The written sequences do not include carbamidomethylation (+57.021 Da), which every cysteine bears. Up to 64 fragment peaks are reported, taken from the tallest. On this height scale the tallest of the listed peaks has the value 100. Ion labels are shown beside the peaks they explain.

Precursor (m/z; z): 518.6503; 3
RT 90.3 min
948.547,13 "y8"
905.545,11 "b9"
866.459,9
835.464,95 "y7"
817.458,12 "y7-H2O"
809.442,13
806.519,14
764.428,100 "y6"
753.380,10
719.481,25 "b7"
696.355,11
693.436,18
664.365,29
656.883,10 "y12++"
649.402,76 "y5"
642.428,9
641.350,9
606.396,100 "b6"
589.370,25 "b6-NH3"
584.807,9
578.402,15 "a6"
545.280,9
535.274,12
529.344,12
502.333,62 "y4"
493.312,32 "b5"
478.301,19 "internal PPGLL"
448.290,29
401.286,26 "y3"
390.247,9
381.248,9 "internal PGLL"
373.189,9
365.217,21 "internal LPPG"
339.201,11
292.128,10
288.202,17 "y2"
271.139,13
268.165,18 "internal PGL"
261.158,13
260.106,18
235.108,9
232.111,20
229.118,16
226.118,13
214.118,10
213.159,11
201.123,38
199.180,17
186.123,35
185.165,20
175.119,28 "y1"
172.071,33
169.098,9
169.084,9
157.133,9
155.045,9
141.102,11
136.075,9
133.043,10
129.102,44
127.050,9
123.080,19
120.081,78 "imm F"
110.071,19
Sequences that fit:
  KLPPGLLAN(deam)FTLLR - very strong, 99%
Explained intensity: 55% | Protein match: Leucine-rich alpha-2-glycoprotein (LRG1, P02750) | Observed mass: 1552.929 Da

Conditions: Organism(s): Homo sapiens. The sample: material: lung tissue; clinical group: adjacent non-malignant lung tissue; method: nanoLC-MS/MS, Q Exactive Plus, data-dependent, label-free. Digest: trypsin. Fragmentation method: HCD.